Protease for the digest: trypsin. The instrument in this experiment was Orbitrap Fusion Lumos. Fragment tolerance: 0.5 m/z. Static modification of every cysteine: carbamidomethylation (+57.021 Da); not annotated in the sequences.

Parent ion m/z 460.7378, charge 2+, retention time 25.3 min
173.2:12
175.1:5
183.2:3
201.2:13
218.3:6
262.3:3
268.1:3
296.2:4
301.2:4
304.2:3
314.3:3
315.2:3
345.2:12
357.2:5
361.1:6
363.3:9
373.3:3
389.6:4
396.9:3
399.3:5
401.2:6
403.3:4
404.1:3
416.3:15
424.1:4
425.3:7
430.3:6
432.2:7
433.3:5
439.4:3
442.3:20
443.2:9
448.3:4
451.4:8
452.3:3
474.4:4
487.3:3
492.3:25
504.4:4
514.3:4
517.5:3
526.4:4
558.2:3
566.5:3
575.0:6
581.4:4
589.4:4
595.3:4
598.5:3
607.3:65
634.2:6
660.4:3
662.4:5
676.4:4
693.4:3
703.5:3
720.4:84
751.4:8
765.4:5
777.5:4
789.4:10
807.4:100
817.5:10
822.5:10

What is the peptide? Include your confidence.
  LSLDETSR (confidence 0.99)

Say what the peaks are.
175.1 y1, 262.3 y2, 363.3 y3, 492.3 y4, 607.3 y5, 720.4 y6, 807.4 y7, 201.2 b2, 314.3 b3, 345.2 y3-H2O, 589.4 y5-H2O, 789.4 y7-H2O, 183.2 b2-H2O, 296.2 b3-H2O, 173.2 a2